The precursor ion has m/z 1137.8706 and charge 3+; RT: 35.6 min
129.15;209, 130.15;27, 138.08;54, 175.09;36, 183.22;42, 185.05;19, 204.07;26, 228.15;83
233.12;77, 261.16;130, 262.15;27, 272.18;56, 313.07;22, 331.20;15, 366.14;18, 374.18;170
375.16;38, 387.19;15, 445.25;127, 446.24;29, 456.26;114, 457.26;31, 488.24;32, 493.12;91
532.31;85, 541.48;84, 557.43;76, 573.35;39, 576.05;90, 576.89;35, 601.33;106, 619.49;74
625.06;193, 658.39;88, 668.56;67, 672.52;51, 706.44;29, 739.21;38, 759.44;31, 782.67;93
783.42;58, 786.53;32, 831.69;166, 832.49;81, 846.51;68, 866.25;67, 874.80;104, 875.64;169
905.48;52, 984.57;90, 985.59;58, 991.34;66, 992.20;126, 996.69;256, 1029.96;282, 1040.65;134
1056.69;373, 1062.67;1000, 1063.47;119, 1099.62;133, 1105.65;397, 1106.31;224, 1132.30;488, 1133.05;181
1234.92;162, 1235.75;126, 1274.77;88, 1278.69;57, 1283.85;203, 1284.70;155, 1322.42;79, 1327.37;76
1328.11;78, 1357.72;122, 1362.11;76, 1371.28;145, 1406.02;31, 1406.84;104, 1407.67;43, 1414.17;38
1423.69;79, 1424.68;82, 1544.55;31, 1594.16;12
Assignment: KVPYLASSPSTSDGGTDSPGTASPS(+79.97)PTKTTPSPR - 80%; KVPYLASSPSTSDGGTDSPGTAS(+79.97)PSPTKTTPSPR - 15%
The doubt is over which residue is modified.
Measured neutral mass: 3410.590 Da
What each peak is, taking the likeliest candidate: 175.09 -> y1, 272.18 -> y2, 456.26 -> y4, 557.43 -> y5, 658.39 -> y6, 786.53 -> y7, 984.57 -> y9, 493.12 -> y9++, 625.06 -> y11++, 831.69 -> y16++, 874.80 -> y17++, 1283.85 -> y26++, 1327.37 -> y27++, 1406.02 -> y29++, 228.15 -> b2, 488.24 -> b4, 601.33 -> b5, 672.52 -> b6, 759.44 -> b7, 846.51 -> b8, 619.49 -> y12-H3PO4++, 1274.77 -> y26-H2O++, 573.35 -> a5, 782.67 -> y16-H3PO4++ or y15++, 1029.96 -> y31+++ or b22-H2O++, 1234.92 -> y25++ or y26-H3PO4++, 1105.65 -> parent-H3PO4+++, 457.26 -> y4 iso1, 985.59 -> y9 iso1

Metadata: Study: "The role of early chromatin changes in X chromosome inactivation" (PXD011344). Organism: Mus musculus. Sample details: strain: TX1072 female embryonic stem cell line or derived clone; material: embryonic stem cell nuclear extract; extract: anti-FLAG immunoprecipitation, on-bead digest. For digestion, trypsin was used. Spectra were acquired by HCD fragmentation; the instrument was Orbitrap Fusion. Fragment tolerance: 0.5 m/z.